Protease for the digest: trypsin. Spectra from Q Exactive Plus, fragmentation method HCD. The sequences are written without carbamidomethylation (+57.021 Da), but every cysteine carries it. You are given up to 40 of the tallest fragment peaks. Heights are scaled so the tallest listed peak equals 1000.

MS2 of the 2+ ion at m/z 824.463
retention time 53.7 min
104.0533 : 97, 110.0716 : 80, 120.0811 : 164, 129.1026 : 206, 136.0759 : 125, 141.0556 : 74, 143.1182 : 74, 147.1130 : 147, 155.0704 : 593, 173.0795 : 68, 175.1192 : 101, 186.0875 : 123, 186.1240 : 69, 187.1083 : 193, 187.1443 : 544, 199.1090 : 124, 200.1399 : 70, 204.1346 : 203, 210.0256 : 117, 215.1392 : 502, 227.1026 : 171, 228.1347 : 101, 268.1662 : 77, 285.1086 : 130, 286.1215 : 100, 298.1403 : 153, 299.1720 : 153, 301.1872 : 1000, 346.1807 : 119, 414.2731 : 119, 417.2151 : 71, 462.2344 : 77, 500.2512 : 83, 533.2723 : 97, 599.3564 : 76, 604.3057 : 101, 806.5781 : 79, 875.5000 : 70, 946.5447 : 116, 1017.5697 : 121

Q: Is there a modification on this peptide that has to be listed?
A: No reportable modification.

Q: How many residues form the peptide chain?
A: Number of residues: 16.

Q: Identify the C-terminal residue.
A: K, that is, lysine.

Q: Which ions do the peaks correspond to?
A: y1 +K = 147.1130 | y2 +G = 204.1346 | y3 +P = 301.1872 | y4 +L = 414.2731 | y6 +NA = 599.3564 | y8 +YL = 875.5000 | y9 +A = 946.5447 | y10 +A = 1017.5697 | b2 +TL = 215.1392 | b3 +M = 346.1807 | b4 +A = 417.2151 | y1-18 = 129.1026 | y2-18 = 186.1240 | y2-17 = 187.1083 | b5-18 = 500.2512 | a2 = 187.1443 | int. NA = 186.0875 | int. LN-28 = 200.1399 | int. LN = 228.1347 | int. LPG = 268.1662 | int. LNA = 299.1720 | int. AYLN = 462.2344 | immonium M = 104.0533 | immonium Y = 136.0759

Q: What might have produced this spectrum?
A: TLMATLAAYLNALPGK (almost certain)

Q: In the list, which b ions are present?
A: b2, b3 and b4.

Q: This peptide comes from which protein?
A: Protein translocase subunit SecA (secA, A0A177MFN0, Methylomonas methanica), residues 109 to 124; it is shared, with other genes numbering 1.

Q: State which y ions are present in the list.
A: y1, y2, y3, y4, y6, y8, y9 and y10.

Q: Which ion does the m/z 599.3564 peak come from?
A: That's y6 at m/z 599.3564, in other words the last 6 residues (NALPGK), charge 1+.